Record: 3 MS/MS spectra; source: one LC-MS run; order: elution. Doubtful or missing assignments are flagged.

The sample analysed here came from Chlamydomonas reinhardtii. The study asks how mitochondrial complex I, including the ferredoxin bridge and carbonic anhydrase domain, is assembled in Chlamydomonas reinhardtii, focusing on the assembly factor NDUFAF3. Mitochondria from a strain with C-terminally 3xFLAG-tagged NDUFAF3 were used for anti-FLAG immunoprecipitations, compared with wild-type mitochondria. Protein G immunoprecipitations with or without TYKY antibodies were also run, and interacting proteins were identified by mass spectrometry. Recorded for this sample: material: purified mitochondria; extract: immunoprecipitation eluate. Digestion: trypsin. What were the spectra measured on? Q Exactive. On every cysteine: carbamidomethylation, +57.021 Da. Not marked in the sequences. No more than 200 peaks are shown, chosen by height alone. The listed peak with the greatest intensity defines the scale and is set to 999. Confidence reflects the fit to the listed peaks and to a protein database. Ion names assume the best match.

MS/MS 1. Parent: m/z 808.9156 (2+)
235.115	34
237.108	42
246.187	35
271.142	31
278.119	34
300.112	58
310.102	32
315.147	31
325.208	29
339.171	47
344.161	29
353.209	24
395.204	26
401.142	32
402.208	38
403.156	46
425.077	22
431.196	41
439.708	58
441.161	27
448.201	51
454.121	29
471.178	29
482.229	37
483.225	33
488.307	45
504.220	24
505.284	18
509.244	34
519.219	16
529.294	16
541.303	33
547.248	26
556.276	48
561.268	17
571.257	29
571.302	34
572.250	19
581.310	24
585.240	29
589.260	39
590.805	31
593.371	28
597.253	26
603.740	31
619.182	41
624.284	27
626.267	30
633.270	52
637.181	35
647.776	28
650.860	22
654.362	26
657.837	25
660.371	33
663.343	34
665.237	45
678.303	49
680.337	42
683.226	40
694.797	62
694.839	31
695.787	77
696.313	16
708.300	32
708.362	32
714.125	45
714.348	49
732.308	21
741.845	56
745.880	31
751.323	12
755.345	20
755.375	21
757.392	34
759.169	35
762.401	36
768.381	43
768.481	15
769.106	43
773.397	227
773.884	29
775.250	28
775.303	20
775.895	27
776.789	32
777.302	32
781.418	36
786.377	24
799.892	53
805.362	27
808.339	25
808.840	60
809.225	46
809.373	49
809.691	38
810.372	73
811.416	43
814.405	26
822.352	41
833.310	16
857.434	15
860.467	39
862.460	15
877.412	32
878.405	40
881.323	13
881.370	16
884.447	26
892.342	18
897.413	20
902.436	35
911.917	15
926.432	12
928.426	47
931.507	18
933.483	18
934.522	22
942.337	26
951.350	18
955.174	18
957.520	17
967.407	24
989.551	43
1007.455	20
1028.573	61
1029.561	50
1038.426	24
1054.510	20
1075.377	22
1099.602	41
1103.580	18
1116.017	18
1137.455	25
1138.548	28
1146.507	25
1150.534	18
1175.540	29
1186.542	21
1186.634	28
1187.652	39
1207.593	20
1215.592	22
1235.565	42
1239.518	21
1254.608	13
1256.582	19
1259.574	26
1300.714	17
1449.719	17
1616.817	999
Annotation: 860.467 = y8; 931.507 = y9; 1028.573 = y10; 1099.602 = y11; 1186.634 = y12; 773.397 = y15++; 431.196 = b4; 589.260 = b6; 1256.582 = b13; 529.294 = y5-H2O; 541.303 = y11-H2O++; 571.257 = b6-H2O; 561.268 = a6; 799.892 = prec-H2O++; 1616.817 = prec
Candidate sequences: {"APN[+0.9840]FSAPAVVDGEITK": "uncertain"}

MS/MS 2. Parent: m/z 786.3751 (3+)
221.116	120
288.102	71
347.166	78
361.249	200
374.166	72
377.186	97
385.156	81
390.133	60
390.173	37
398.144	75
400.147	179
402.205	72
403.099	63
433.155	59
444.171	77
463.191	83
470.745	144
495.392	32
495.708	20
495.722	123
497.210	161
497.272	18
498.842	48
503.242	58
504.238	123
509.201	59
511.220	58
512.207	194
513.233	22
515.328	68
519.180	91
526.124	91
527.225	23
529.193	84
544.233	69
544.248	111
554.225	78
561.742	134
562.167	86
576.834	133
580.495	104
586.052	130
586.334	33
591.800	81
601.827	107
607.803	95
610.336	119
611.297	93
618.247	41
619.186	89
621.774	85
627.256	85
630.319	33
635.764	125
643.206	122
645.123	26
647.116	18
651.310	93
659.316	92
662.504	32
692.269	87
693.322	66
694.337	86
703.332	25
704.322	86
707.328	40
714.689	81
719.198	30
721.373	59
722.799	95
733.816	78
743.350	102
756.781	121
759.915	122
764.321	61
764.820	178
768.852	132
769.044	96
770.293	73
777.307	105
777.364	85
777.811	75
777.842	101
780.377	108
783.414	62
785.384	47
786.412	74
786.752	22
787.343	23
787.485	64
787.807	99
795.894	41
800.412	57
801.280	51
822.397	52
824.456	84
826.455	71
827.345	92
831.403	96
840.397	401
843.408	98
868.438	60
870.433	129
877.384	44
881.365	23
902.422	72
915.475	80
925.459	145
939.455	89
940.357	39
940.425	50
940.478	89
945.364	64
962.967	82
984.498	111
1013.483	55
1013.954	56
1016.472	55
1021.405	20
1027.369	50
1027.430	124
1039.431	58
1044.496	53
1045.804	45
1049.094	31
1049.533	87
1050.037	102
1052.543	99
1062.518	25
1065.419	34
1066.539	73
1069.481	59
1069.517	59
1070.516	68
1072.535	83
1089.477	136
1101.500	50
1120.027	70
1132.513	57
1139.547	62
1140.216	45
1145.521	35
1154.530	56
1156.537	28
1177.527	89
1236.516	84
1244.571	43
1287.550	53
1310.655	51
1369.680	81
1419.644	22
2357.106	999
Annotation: 693.322 = y6; 347.166 = y6++; 840.397 = y7; 939.455 = y8; 1052.543 = y9; 1369.680 = y12; 870.433 = y15++; 984.498 = y17++; 743.350 = y19+++; 390.133 = b3; 519.180 = b4; 618.247 = b5; 1089.477 = b9; 822.397 = y7-H2O; 1287.550 = b11-H2O; 780.377 = prec-H2O+++; 2357.106 = prec
Candidate sequences: {"EMEEVNKQTSELVFDHLHAT": "probable"}
PTMs: none; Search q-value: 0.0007; Cleavage: one end was not made by the enzyme; Stretches of unproven order: M2-E3, N6-Q8, S10-E11, D15-T20

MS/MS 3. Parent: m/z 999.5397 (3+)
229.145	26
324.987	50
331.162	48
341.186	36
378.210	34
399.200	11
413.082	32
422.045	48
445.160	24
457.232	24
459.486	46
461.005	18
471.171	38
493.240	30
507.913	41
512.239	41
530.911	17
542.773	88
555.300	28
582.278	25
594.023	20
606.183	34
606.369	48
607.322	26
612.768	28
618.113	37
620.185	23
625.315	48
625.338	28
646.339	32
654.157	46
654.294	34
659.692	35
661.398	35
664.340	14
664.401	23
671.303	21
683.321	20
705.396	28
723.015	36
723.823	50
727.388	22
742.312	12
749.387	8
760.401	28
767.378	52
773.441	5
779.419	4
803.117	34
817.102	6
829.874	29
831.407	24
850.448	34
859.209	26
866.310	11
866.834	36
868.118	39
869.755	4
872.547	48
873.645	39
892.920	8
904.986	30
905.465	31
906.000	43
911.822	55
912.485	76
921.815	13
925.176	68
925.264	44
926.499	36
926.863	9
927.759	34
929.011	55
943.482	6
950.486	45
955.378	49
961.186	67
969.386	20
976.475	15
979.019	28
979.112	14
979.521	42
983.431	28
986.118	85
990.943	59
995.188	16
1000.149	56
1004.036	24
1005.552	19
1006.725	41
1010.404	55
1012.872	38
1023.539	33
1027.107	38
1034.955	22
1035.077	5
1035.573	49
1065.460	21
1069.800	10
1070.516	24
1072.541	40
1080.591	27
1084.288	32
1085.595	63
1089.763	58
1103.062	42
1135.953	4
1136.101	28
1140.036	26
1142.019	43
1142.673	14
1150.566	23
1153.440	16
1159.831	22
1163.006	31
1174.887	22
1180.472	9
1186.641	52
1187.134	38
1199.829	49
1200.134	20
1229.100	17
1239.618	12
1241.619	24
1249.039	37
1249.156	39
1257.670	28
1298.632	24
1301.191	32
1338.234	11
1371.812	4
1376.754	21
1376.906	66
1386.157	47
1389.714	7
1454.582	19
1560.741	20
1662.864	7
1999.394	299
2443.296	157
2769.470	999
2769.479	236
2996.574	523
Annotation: 705.396 = y13++; 904.986 = y17++; 1035.077 = y19++; 1085.595 = y20++; 1136.101 = y21++; 1186.641 = y22++; 2443.296 = y23; 1257.670 = y24++; 1301.191 = y25++; 2769.470 = y27; 625.338 = b7; 1249.156 = y24-NH3++; 378.210 = b4-H2O; 607.322 = b7-H2O; 1023.539 = b11-H2O; 2996.574 = prec; 331.162 = internal-SAAT; 664.401 = internal-PKDPIL; 1187.134 = y22++ M+1
Candidate sequences: {"VQPASAATTTLFGNVEQAPKDPILGITEK": "favoured"}